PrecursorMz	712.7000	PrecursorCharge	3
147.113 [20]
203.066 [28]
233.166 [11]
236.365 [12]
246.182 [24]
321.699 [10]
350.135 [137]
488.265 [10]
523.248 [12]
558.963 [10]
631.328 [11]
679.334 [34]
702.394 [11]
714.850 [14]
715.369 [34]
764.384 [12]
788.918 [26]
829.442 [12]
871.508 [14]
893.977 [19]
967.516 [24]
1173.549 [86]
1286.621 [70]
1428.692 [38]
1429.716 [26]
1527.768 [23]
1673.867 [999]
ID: SDFLPFSRPAMGAEELAAVK
Confidence: very likely, 90%
Not ruled out: none
Modified residues: none
Explained intensity: 74%
Bonds covered: 6 of 19
Observed mass: 2135.078 Da
Residues the ladder does not order: S1-D2, F6-A18
Annotated peaks:
147.113 → y1
246.182 → y2
788.918 → y15^2
1673.867 → y16
893.977 → y17^2
967.516 → y18^2
203.066 → b2
350.135 → b3
488.265 → internal PFSR

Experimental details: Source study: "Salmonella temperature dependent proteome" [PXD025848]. The specimen is from Salmonella enterica subsp. enterica serovar Typhimurium str. 14028S. Late-log cells lysed in 9.3 M urea; DTT reduction, iodoacetamide alkylation, LysC/trypsin digestion; nano-LC on PepMap C18 (50 cm, 180 min gradient) with Q Exactive Plus, data-dependent MS/MS, label-free quantification. Conditions of this sample: strain: 14028s (NCTC 12023); genotype: wild type; material: whole cell lysate; treatment: growth temperature 20 °C; medium: LB medium. Cleavage enzyme: trypsin.